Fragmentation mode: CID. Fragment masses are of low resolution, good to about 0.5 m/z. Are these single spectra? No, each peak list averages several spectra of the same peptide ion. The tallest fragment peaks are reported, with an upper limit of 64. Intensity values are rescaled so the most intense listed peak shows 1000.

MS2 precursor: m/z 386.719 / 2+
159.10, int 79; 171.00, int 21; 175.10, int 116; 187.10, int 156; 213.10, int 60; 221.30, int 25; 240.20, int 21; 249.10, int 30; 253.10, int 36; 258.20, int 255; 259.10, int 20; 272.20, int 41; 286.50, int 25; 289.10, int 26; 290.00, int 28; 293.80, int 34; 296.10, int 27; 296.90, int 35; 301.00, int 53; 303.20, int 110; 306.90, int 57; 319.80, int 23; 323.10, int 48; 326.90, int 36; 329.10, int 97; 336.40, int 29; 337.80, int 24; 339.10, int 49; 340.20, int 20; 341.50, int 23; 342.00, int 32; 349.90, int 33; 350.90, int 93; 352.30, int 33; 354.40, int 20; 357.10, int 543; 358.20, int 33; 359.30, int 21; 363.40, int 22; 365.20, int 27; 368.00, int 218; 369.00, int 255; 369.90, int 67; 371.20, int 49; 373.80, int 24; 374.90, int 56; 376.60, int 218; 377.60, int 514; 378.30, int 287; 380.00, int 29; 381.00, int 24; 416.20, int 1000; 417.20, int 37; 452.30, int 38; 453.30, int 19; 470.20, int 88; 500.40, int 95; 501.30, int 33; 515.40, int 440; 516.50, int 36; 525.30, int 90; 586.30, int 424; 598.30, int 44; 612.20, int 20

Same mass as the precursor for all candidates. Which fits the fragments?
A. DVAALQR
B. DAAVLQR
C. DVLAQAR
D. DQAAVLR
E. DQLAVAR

B, sequence DAAVLQR.

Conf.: 0.99
Fragment matches: 416.20 -> y3; 357.10 -> b4; 377.60 -> parent-H2O++; 515.40 -> y4; 586.30 -> y5; 258.20 -> b3 or y4++; 187.10 -> b2; 175.10 -> y1; 303.20 -> y2; 329.10 -> y6++ or a4; 470.20 -> b5; 159.10 -> a2; 339.10 -> b4-H2O; 598.30 -> b6; 452.30 -> b5-H2O; 417.20 -> y3 iso1; 516.50 -> y4 iso1; 358.20 -> b4 iso1